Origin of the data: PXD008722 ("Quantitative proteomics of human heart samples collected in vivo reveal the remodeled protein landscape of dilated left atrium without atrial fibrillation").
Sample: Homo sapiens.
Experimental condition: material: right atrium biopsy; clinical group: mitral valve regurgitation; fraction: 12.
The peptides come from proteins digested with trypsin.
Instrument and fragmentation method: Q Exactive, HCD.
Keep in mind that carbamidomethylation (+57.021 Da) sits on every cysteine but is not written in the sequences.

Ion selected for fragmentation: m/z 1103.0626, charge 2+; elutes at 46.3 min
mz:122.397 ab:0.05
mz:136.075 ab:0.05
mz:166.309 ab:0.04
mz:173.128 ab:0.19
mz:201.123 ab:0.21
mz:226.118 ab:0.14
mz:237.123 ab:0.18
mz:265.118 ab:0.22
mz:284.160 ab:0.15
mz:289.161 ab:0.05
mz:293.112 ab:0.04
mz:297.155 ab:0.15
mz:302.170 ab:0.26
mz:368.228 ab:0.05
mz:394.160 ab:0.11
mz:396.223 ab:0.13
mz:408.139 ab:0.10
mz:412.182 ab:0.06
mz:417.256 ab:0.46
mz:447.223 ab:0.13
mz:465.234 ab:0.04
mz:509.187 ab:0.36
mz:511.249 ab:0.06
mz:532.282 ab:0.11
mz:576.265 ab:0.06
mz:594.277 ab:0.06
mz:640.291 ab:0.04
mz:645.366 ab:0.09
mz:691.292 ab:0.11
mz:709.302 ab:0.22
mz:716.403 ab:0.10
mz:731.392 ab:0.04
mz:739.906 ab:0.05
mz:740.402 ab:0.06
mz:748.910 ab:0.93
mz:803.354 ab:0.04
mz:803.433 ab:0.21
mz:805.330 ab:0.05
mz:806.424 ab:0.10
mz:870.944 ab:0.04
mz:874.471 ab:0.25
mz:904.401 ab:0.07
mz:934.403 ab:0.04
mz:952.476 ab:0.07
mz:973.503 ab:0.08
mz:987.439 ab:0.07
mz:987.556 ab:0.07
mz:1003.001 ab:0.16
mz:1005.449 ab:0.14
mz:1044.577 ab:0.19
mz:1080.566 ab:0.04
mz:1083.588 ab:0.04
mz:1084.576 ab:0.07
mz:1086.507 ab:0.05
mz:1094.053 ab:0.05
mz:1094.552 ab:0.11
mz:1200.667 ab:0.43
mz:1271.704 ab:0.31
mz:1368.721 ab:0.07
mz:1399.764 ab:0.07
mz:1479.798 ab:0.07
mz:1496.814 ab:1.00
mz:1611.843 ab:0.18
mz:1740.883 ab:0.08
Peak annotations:
- y3 +NRK, 417.256
- y4 +D, 532.282
- y5 +L, 645.366
- y6 +A, 716.403
- y7 +S, 803.433
- y8 +A, 874.471
- y9 +L, 987.556
- y10 +G, 1044.577
- y12 +VG, 1200.667
- y13 +A, 1271.704
- y14 +Q, 1399.764
- y15 +P, 1496.814
- y15^2, 748.910
- y16 +D, 1611.843
- y16^2, 806.424
- y17 +E, 1740.883
- y17^2, 870.944
- y18^2 +Y, 952.476
- y19^2 +T, 1003.001
- b2 +TV, 201.123
- b3 +T, 302.170
- b4 +Y, 465.234
- b5 +E, 594.277
- b6 +D, 709.302
- b9 +PQA, 1005.449
- y11-H2O, 1083.588
- y11-NH3, 1084.576
- y15-NH3, 1479.798
- y15-H2O^2, 739.906
- y15-NH3^2, 740.402
- b3-H2O, 284.160
- b4-H2O, 447.223
- b5-H2O, 576.265
- b6-H2O, 691.292
- b9-H2O, 987.439
- b10-H2O, 1086.507
- a2, 173.128
- prec-H2O^2, 1094.053
- prec-NH3^2, 1094.552
- internal PQ, 226.118
- internal TY-CO, 237.123
- internal TY, 265.118
- internal YE, 293.112
- internal PQA, 297.155
- internal TYE, 394.160
- internal PQAV, 396.223
- internal YED, 408.139
- internal DPQA, 412.182
- internal TYED, 509.187
- imm(Y), 136.075
Peptide call: TVTYEDPQAVGGLASALDNRK
How sure: confident
Molecular formula: C94H153N27O34
Theoretical neutral mass: 2204.1073 Da
Bonds covered: 16 of 20
Source protein: TOM1-like protein 2 (TOM1L2, Q6ZVM7)
Precursor neutral mass: 2204.111 Da
Order taken from the database: T1-V2, V10-G11, N19-K21